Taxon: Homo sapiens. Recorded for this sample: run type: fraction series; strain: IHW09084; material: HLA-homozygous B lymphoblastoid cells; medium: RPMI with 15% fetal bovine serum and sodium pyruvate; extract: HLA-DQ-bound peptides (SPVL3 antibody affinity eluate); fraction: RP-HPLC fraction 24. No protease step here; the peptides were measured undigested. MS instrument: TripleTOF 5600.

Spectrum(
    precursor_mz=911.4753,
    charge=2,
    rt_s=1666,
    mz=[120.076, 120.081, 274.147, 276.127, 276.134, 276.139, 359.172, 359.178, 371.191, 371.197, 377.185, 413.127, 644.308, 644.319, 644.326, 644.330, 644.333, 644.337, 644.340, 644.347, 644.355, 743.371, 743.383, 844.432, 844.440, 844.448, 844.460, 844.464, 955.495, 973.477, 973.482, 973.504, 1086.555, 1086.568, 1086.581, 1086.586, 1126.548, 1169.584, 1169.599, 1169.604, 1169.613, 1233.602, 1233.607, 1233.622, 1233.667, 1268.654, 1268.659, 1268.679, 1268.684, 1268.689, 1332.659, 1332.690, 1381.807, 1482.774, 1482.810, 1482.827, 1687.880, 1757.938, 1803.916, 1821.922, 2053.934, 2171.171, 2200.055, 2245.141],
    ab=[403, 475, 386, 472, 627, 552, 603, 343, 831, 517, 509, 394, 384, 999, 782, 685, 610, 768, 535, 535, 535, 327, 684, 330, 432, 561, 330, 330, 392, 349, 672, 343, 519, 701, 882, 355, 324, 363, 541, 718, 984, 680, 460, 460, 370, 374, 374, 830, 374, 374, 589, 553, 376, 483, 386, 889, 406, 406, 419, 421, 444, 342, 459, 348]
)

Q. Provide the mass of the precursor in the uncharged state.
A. 1820.936 Da [(m/z − 1.00728) × 2].

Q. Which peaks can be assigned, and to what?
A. y11-CH4SO 1169.613, y10 1086.581, y6 644.337, b2 276.134, b3-H2O 359.172, y8 844.448, y12 1332.690, b3 377.185, Imm-F 120.081, y11 1233.607, y9-H2O 955.495, y14-CH4SO 1482.810, y12-CH4SO 1268.684, y9 973.504, b15-NH3²⁺ 844.432

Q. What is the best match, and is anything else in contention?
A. FQTLVM[Oxidation]LETVPRSGEV
Chance of being right: 0.99
Not ruled out: none in contention

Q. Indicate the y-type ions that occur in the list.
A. y6, y8, y9, y10, y11 and y12.